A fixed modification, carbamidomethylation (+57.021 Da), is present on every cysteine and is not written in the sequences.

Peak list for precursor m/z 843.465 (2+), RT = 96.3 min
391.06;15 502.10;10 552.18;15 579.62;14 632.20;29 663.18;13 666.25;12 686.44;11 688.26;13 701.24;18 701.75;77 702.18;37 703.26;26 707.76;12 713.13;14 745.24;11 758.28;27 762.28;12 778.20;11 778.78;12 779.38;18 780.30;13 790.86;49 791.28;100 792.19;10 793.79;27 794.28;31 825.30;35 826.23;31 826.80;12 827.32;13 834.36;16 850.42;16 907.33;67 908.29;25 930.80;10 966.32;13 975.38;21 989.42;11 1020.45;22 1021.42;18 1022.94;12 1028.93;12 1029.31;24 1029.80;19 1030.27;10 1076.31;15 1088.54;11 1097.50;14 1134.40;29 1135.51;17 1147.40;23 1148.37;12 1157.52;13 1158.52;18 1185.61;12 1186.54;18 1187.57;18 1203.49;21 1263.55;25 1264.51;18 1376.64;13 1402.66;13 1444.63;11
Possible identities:
1) VPLLENLGFNVVSER [firm, 99%]
PTMs: none | Chemical formula: C76H124N20O23 | Share of listed intensity explained: 32% | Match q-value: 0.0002 | Neutral mass: 1684.915 Da | Residues the ladder does not order: P2-L3, S13-R15
Peak annotations:
ion	m/z
y8	907.33
y14²⁺	794.28
y11²⁺	632.20
y10	1134.40
y6	703.26
y8+i	908.29
y11	1263.55
y9	1020.45
y11+i	1264.51
b7	779.38
y10+i	1135.51
y7	850.42
prec-H2O²⁺	834.36
b5	552.18
y3	391.06
b10	1097.50
y12	1376.64
b6	666.25
b7-NH3	762.28

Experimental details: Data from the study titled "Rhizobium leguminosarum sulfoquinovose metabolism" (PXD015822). Sample from Rhizobium cf. leguminosarum. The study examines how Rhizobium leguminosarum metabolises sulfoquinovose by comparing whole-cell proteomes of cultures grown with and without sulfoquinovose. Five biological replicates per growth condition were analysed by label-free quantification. Sample conditions: material: whole cell lysate; treatment: sulfoquinovose. The peptides result from digestion with trypsin. Mass spectrometer: LTQ Orbitrap Elite. Fragmentation method: CID. Fragment masses are of low resolution, good to about 0.5 m/z.